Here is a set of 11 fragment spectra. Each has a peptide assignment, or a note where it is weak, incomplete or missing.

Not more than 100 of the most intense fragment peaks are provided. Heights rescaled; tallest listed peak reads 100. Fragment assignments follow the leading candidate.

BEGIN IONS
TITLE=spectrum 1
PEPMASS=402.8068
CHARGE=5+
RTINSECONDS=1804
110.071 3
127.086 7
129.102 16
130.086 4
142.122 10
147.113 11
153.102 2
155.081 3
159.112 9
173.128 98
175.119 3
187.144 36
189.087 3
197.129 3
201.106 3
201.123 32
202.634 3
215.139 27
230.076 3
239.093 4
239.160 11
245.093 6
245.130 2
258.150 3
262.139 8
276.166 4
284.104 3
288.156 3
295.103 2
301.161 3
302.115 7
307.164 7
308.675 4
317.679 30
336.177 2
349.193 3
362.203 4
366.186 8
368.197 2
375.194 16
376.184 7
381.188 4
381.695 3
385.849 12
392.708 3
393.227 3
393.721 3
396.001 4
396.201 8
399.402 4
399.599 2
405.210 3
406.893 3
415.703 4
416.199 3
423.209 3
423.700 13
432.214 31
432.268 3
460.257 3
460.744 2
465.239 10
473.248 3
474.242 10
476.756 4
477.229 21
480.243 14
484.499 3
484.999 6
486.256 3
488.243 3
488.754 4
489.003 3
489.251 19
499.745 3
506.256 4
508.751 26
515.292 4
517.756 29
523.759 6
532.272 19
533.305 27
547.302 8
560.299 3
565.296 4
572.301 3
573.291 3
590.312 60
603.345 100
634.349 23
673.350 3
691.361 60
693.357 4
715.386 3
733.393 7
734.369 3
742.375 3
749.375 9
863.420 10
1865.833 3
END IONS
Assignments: 147.113 [y1]; 202.634 [y3(2+)]; 533.305 [y4]; 634.349 [y5]; 317.679 [y5(2+)]; 749.375 [y6]; 375.194 [y6(2+)]; 863.420 [y7]; 432.214 [y7(2+)]; 488.754 [y8(2+)]; 532.272 [y9(2+)]; 742.375 [y13(2+)]; 155.081 [b2]; 302.115 [b3]; 381.188 [b7(2+)]; 474.242 [b9(2+)]; 517.756 [b10(2+)]; 129.102 [y1-18]; 130.086 [y1-17]; 515.292 [y4-18]; 258.150 [y4-18(2+)]; 308.675 [y5-18(2+)]; 366.186 [y6-18(2+)]; 423.209 [y7-18(2+)]; 423.700 [y7-17(2+)]; 480.243 [y8-17(2+)]; 523.759 [y9-17(2+)]; 573.291 [y10-17(2+)]; 284.104 [b3-18]; 415.703 [b8-18(2+)]; 416.199 [b8-17(2+)]; 465.239 [b9-18(2+)]; 508.751 [b10-18(2+)]; 565.296 [b11-18(2+)]; 127.086 [a2]; 399.402 [precursor-17(5+)]; 488.243 [TETR internal]; 547.302 [PKPHS internal]; 110.071 [immonium H]; 399.599 [precursor-17(5+) 13C]
What it could be:
#1 GPM[+15.9949]PKPHSVSLNDTETRK	near certain

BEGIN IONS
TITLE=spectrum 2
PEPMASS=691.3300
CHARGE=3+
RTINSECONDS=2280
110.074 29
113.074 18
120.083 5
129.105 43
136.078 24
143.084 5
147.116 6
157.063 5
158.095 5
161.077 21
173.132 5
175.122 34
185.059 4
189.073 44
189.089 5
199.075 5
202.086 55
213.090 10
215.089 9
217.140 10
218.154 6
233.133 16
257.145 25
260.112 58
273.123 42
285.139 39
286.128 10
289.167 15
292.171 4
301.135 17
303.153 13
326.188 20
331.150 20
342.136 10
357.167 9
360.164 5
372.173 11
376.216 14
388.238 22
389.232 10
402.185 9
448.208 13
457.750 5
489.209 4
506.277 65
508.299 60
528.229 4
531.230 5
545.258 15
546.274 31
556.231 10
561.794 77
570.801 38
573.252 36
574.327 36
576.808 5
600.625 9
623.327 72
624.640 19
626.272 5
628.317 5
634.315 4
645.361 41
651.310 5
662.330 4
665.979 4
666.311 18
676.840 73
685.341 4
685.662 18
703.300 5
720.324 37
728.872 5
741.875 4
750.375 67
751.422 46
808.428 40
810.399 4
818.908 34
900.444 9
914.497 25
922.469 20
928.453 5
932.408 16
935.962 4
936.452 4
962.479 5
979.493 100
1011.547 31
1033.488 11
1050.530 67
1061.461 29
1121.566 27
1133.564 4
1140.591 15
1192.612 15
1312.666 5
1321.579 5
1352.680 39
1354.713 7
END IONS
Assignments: 175.122 [y1]; 289.167 [y2]; 388.238 [y3]; 574.327 [y4]; 645.361 [y5]; 808.428 [y6]; 922.469 [y7]; 979.493 [y8]; 1050.530 [y9]; 1121.566 [y10]; 1192.612 [y11]; 662.330 [y12(2+)]; 158.095 [y1-17]; 685.341 [precursor-18(3+)]; 685.662 [precursor-17(3+)]; 136.078 [immonium Y]
What it could be:
#1 [+43.0058]-Q[+0.9840]DYLKGMAAAGNYAWVNR	likely
#2 [+43.0058]-QDYLKGMAAAGNYAWVNR selected as M+1	long shot
Probable co-eluting peptide: SNAYHFPDEPYKDGYIR (3+, m/z 691.32): 202.086 [b2]; 273.123 [b3]; 508.299 [y4]; 573.252 [b5]; 623.327 [y5]; 720.324 [b6]; 751.422 [y6]; 932.408 [b8]; 1011.547 [y8]; 1140.591 [y9]; 1321.579 [b11]; 1352.680 [y11]

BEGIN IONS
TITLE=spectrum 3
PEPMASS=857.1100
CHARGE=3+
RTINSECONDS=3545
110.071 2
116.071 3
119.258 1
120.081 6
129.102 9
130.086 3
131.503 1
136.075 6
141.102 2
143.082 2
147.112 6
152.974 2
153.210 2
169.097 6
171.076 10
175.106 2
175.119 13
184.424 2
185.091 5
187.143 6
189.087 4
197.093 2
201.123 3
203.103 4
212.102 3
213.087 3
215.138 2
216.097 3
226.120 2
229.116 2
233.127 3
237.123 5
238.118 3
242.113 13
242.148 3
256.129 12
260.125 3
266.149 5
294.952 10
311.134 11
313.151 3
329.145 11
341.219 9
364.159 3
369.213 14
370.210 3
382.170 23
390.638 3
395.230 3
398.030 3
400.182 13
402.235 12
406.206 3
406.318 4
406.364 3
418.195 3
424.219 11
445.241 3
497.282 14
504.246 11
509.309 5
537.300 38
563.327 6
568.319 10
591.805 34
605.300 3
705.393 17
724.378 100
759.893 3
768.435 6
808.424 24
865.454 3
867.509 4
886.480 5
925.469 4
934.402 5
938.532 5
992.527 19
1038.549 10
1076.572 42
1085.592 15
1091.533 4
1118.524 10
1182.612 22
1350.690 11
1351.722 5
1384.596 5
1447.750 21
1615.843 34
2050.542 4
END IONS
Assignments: 175.119 [y1]; 605.300 [y5]; 1182.612 [y10]; 591.805 [y10(2+)]; 1350.690 [y12]; 1447.750 [y13]; 724.378 [y13(2+)]; 759.893 [y14(2+)]; 1615.843 [y15]; 808.424 [y15(2+)]; 992.527 [y19(2+)]; 1076.572 [y21(2+)]; 189.087 [b2]; 260.125 [b3]; 418.195 [b5]; 171.076 [b2-18]; 242.113 [b3-18]; 329.145 [b4-18]; 400.182 [b5-18]; 141.102 [AP-28 internal]; 169.097 [AP internal]; 185.091 [PS internal]; 238.118 [SAP-18 internal]; 256.129 [SAP internal]; 266.149 [PAP internal]; 369.213 [PSAL internal]; 424.219 [PAPSA internal]; 537.300 [PAPSAL internal]; 110.071 [immonium H]; 120.081 [immonium F]
What it could be:
#1 STASAPAPSALPAPPAPPVFHGMLER	very likely

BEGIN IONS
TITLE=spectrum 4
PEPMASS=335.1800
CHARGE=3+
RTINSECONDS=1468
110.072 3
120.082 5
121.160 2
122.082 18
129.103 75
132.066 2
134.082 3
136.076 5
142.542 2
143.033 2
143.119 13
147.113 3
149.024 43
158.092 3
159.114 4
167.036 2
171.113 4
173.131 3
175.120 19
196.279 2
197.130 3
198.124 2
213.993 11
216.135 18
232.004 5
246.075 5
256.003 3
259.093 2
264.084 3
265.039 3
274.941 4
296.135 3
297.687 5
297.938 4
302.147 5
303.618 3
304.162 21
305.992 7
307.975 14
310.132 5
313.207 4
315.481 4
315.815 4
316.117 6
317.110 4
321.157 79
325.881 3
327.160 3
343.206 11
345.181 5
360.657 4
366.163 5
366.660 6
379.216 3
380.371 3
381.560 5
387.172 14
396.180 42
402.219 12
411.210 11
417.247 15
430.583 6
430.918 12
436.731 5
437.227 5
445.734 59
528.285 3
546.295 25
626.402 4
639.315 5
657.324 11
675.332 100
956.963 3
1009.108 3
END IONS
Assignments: 175.120 [y1]; 304.162 [y2]; 417.247 [y3]; 158.092 [y1-17]; 528.285 [y4-17]
What it could be:
#1 IVDMQLQ[+0.9840]R	very likely

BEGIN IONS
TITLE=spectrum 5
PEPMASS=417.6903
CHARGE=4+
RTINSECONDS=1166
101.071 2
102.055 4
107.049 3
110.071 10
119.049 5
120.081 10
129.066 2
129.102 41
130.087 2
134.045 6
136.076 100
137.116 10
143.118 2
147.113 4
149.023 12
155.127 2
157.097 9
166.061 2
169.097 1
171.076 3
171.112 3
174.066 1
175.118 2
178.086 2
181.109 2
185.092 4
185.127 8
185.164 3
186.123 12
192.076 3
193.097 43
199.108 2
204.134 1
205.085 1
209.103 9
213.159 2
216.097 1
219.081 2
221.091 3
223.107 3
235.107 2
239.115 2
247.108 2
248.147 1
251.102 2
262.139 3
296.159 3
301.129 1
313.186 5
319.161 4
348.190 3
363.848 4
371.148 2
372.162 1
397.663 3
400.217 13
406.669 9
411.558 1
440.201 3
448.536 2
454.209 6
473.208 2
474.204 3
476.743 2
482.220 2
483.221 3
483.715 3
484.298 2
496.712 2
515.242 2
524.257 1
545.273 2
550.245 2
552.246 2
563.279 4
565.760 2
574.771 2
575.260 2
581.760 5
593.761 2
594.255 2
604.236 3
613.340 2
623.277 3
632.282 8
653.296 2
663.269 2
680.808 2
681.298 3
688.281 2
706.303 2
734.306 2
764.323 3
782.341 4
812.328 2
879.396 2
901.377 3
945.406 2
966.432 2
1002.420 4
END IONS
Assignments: 134.045 [y1]; 262.139 [y2]; 319.161 [y3]; 482.220 [y4]; 581.760 [y9(2+)]; 632.282 [y10(2+)]; 680.808 [y11(2+)]; 454.209 [y11(3+)]; 483.221 [y12(3+)]; 221.091 [b2]; 593.761 [b10(2+)]; 623.277 [y10-18(2+)]; 193.097 [a2]; 524.257 [THRE internal]; 102.055 [immonium E]; 110.071 [immonium H]; 136.076 [immonium Y]
What it could be:
#1 GYSPTHREEEYGKN[+0.9840]	near certain

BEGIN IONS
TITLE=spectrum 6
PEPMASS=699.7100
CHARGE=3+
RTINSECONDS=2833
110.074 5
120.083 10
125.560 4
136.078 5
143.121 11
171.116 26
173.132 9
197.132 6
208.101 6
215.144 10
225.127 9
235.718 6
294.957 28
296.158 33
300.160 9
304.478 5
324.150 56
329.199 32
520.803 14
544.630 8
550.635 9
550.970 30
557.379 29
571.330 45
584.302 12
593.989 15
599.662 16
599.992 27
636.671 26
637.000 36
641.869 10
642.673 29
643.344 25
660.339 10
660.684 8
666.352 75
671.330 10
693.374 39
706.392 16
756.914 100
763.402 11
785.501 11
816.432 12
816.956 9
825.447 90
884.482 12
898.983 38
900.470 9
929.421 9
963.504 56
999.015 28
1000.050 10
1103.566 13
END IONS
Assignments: 599.992 [y15(3+)]; 171.116 [b2]; 300.160 [b3]; 110.074 [immonium H]; 120.083 [immonium F]
What it could be:
#1 VAEFHTELERLPAKDIQT	toss-up

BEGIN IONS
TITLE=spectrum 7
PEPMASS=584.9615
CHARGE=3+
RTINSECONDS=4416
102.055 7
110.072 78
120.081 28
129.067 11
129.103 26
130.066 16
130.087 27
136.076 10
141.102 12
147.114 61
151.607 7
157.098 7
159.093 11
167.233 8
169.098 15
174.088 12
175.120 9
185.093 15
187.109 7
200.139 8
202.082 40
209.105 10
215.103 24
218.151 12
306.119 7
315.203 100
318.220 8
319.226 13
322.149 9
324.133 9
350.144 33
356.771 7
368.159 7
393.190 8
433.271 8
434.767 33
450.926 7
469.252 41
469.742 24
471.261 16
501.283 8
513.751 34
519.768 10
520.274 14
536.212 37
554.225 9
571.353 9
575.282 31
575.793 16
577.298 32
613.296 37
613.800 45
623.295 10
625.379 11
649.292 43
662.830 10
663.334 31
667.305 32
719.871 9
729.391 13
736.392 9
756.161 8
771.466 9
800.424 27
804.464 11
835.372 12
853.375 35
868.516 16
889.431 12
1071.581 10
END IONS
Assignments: 147.114 [y1]; 218.151 [y2]; 315.203 [y3]; 501.283 [y4]; 729.391 [y6]; 800.424 [y7]; 469.252 [y8(2+)]; 519.768 [y9(2+)]; 129.103 [y1-18]; 130.087 [y1-17]; 200.139 [y2-18]; 575.282 [y10-18(2+)]; 324.133 [HAD internal]; 350.144 [ETH-18 internal]; 368.159 [ETH internal]; 102.055 [immonium E]; 110.072 [immonium H]; 159.093 [immonium W]
What it could be:
#1 [+43.0058]-EWVKETHADLWPAK	near certain

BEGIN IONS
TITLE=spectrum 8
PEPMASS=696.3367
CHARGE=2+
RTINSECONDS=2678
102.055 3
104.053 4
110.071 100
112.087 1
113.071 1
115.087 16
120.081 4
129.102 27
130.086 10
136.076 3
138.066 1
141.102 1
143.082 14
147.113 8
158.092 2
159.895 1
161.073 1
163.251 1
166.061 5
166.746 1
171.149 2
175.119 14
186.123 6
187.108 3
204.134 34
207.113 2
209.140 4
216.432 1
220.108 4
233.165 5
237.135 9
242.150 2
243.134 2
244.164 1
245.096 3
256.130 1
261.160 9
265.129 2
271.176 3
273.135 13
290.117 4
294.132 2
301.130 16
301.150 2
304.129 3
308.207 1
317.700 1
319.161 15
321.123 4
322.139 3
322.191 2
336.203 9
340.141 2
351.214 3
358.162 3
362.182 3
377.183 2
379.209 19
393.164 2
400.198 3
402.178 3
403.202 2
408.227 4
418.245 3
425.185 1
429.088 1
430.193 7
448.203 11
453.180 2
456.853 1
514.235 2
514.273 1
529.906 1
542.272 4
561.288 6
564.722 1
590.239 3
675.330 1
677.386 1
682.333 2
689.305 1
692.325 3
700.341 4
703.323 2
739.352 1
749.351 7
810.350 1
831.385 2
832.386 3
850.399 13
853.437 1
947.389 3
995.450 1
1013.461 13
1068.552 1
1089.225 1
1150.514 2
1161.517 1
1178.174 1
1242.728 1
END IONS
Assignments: 147.113 [y1]; 204.134 [y2]; 319.161 [y3]; 448.203 [y4]; 561.288 [y5]; 692.325 [y6]; 749.351 [y7]; 850.399 [y8]; 1013.461 [y9]; 1150.514 [y10]; 143.082 [b1]; 242.150 [b2]; 379.209 [b3]; 542.272 [b4]; 700.341 [b6]; 831.385 [b7]; 129.102 [y1-18]; 130.086 [y1-17]; 186.123 [y2-18]; 187.108 [y2-17]; 301.150 [y3-18]; 430.193 [y4-18]; 832.386 [y8-18]; 995.450 [y9-18]; 682.333 [b6-18]; 115.087 [a1]; 351.214 [a3]; 209.140 [VH-28 internal]; 237.135 [VH internal]; 243.134 [LE internal]; 273.135 [HY-28 internal]; 290.117 [TGM internal]; 301.130 [HY internal]; 304.129 [YTG-18 internal]; 322.139 [YTG internal]; 358.162 [LED internal]; 400.198 [VHY internal]; 402.178 [HYT internal]; 403.202 [TGML internal]; 453.180 [YTGM internal]; 102.055 [immonium E]; 104.053 [immonium M]; 110.071 [immonium H]; 136.076 [immonium Y]
What it could be:
#1 [+43.0058]-VVHYTGMLEDGK	near certain

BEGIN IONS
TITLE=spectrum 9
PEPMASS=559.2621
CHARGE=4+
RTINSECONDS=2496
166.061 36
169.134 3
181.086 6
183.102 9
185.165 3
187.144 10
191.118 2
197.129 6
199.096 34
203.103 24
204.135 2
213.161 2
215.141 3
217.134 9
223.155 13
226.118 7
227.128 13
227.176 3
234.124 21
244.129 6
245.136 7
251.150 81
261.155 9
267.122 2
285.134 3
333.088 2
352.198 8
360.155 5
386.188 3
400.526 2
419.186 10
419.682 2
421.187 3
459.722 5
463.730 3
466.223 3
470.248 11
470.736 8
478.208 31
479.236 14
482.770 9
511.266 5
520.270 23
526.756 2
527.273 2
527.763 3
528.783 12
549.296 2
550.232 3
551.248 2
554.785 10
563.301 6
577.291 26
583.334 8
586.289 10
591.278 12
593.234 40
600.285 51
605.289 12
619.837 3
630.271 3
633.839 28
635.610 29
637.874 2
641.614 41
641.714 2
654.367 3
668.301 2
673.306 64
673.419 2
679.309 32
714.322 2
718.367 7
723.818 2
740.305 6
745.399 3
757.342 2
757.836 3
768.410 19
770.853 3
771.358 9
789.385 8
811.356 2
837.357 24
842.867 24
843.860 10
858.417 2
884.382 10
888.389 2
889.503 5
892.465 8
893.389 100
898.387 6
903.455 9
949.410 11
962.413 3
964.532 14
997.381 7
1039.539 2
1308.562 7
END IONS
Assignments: 261.155 [y2]; 421.187 [y3]; 478.208 [y4]; 593.234 [y5]; 740.305 [y6]; 837.357 [y7]; 419.186 [y7(2+)]; 997.381 [y8]; 842.867 [y14(2+)]; 893.389 [y15(2+)]; 641.614 [y16(3+)]; 679.309 [y17(3+)]; 605.289 [b15(3+)]; 244.129 [y2-17]; 884.382 [y15-18(2+)]; 333.088 [DGC[+57.0215] internal]; 352.198 [IHT internal]; 360.155 [PFD internal]
What it could be:
#1 [+42.0106]-RIHTGDRPYVC[+57.0215]PFDGC[+57.0215]NK	near certain

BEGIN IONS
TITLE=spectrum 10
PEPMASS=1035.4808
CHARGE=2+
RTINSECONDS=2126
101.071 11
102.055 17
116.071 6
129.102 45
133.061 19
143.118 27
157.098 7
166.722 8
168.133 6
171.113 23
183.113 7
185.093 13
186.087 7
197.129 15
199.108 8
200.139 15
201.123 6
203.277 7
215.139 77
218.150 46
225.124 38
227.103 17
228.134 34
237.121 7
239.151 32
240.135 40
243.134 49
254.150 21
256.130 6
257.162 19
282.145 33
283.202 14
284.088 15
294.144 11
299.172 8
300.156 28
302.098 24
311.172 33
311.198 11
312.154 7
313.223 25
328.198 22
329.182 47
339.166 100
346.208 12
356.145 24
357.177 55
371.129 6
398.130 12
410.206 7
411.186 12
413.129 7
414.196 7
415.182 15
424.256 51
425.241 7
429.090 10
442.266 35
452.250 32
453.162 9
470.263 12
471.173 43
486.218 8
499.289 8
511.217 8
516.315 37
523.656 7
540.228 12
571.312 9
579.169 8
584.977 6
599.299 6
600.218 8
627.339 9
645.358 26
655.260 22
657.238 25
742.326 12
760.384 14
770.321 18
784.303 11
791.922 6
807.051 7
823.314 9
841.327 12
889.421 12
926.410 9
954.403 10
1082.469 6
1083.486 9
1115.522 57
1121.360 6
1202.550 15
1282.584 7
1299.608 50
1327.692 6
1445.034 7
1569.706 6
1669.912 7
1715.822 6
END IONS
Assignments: 218.150 [y2]; 346.208 [y3]; 516.315 [y5]; 645.358 [y6]; 760.384 [y7]; 889.421 [y8]; 1115.522 [y10]; 1202.550 [y11]; 1299.608 [y12]; 243.134 [b2]; 300.156 [b3]; 357.177 [b4]; 470.263 [b5]; 599.299 [b6]; 200.139 [y2-18]; 201.123 [y2-17]; 328.198 [y3-18]; 329.182 [y3-17]; 442.266 [y4-17]; 499.289 [y5-17]; 1282.584 [y12-17]; 225.124 [b2-18]; 282.145 [b3-18]; 339.166 [b4-18]; 452.250 [b5-18]; 102.055 [a1]; 215.139 [a2]; 571.312 [a6]; 143.118 [LG-28 internal]; 157.098 [PS-28 internal]; 171.113 [LG internal]; 185.093 [PS internal]; 199.108 [PE-28 internal]; 227.103 [PE internal]; 228.134 [LGG internal]; 257.162 [QK internal]; 284.088 [EGD-18 internal]; 299.172 [GIQ internal]; 302.098 [EGD internal]; 356.145 [PEE internal]; 411.186 [PSPE internal]; 415.182 [LEGD internal]; 471.173 [PEED internal]; 540.228 [PSPEE internal]; 600.218 [PEEDE internal]; 655.260 [PSPEED internal]; 657.238 [PEEDEG internal]; 101.071 [immonium Q]
What it could be:
#1 ELGGLEGDPSPEEDEGIQKA	near certain

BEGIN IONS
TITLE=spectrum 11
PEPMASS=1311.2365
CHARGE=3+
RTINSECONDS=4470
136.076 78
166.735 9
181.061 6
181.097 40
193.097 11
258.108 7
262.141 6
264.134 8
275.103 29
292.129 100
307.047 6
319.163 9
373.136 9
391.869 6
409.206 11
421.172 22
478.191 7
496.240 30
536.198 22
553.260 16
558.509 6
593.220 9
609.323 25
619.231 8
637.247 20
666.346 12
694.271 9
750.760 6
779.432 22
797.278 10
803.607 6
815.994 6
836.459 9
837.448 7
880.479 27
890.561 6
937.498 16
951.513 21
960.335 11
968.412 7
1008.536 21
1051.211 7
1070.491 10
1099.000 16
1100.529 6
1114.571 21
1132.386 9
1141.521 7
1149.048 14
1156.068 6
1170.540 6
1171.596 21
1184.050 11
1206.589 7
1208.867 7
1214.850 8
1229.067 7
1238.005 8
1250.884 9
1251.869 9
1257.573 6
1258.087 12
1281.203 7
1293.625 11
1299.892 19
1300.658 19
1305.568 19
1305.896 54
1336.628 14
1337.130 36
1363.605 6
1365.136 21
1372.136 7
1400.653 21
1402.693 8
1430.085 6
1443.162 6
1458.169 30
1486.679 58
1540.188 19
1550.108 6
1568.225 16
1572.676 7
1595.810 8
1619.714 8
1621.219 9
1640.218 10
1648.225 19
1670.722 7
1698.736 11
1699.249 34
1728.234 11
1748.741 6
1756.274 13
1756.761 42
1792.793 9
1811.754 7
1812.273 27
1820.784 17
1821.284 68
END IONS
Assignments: 496.240 [y4]; 937.498 [y9]; 1008.536 [y10]; 1171.596 [y11]; 1099.000 [y19(2+)]; 1184.050 [y21(2+)]; 1336.628 [y24(2+)]; 1365.136 [y25(2+)]; 1400.653 [y26(2+)]; 1458.169 [y27(2+)]; 1486.679 [y28(2+)]; 1568.225 [y29(2+)]; 1648.225 [y30(2+)]; 1698.736 [y31(2+)]; 1756.274 [y32(2+)]; 1820.784 [y33(2+)]; 292.129 [b2]; 421.172 [b3]; 536.198 [b4]; 637.247 [b5]; 797.278 [b6]; 960.335 [b7]; 1132.386 [b9]; 1812.273 [y33-17(2+)]; 275.103 [b2-17]; 619.231 [b5-18]; 264.134 [a2]; 1305.568 [precursor-17(3+)]; 258.108 [QE internal]; 373.136 [QED internal]; 136.076 [immonium Y]; 1305.896 [precursor-17(3+) 13C]; 1337.130 [y24(2+) 13C]; 1699.249 [y31(2+) 13C]; 1756.761 [y32(2+) 13C]; 1821.284 [y33(2+) 13C]
What it could be:
#1 YQEDTC[+57.0215]YGDAGSAFAVHDLEEDTWYAAGILSFDKS	near certain

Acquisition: Origin (species): Homo sapiens. Frag. method: HCD.